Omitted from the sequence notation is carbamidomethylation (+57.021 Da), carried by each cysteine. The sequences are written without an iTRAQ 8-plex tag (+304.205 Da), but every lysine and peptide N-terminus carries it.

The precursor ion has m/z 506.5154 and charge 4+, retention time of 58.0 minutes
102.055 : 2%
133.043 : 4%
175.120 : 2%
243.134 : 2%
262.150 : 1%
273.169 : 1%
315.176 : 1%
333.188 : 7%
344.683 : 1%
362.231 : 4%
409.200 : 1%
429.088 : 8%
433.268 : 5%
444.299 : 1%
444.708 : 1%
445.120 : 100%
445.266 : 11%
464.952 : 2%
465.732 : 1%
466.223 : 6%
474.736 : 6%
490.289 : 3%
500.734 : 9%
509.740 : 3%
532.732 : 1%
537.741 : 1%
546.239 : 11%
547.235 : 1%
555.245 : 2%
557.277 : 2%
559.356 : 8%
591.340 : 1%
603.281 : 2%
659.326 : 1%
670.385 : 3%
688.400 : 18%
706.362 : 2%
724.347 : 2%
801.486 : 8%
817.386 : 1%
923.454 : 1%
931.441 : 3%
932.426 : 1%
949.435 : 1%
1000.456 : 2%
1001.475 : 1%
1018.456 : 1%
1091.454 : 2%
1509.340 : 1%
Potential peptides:
#1 GAGTDENCLIEILASR, 99%
Calculated mass: 2022.0359 Da
Explained intensity: 30%
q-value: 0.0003
Order not fixed by the main ion series: E6-N7, C8-L9
Labelled peaks: 175.120: y1; 262.150: y2; 333.188: y3; 559.356: y5; 688.400: y6; 801.486: y7; 659.326: y11(2+); 362.231: b1; 433.268: b2; 490.289: b3; 591.340: b4; 706.362: b5; 949.435: b7; 315.176: y3-H2O; 670.385: y6-H2O; 817.386: b6-H2O; 931.441: b7-H2O; 932.426: b7-NH3; 1091.454: b8-H2O; 102.055: imm E; 133.043: imm C(cam)

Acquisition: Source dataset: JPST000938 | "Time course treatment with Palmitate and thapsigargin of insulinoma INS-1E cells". The sample was taken from Rattus rattus. Proteins digested, iTRAQ 8-plex labelled, pooled, fractionated by liquid chromatography (fractions each run separately), analysed by LC-MS/MS on LTQ Orbitrap Velos. Recorded for this sample: material: INS-1E insulinoma cells; strain: INS-1E. The proteins had been digested by trypsin. The spectra come from LTQ Orbitrap Velos, and fragmentation was by HCD.